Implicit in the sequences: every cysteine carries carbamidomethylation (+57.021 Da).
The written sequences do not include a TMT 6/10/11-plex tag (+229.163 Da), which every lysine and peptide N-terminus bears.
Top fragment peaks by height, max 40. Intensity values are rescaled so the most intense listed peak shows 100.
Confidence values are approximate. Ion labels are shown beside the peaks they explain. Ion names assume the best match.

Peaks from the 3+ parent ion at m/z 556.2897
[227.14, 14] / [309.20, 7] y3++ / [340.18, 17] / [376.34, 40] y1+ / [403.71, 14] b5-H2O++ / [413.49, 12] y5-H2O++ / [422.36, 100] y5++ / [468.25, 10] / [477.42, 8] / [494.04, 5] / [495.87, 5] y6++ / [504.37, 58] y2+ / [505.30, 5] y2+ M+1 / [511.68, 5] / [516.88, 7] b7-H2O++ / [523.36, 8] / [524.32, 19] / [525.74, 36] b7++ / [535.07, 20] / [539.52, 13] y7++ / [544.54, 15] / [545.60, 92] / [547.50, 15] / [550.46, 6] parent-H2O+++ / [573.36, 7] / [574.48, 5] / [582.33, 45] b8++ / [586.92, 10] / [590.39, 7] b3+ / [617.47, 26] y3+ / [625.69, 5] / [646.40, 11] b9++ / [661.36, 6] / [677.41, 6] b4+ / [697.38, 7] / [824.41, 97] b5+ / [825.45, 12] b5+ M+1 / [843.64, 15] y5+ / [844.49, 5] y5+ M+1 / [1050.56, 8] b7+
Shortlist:
1. NMDSM[Oxidation]PELQK (prob. 0.98)
Modifications: oxidation on M5
Intensity explained: 66%
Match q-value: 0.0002
Protein: Regulator of nonsense transcripts 1 (UPF1, Q92900)
Protein positions: 578-587
Protein's organism: Homo sapiens
Observed mass: 1665.847 Da
Order not fixed by the main ion series: N1-D3, P6-E7

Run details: The sample is from Homo sapiens. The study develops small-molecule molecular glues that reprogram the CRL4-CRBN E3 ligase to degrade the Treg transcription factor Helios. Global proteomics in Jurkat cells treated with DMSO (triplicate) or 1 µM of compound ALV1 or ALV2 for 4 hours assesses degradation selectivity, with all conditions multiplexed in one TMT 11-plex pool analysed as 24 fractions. Conditions of this sample: run type: fraction series; strain: Jurkat; material: cells; health: T-cell acute lymphoblastic leukemia cell line; time: 4 hours; tmt channels: vehicle (DMSO) x3, ALV1 1 µM, ALV2 1 µM; fraction: 16. The enzyme used for digestion was trypsin. Mass spectrometer Orbitrap Fusion Lumos, fragmentation CID. Expect fragment mass errors of up to 0.5 m/z.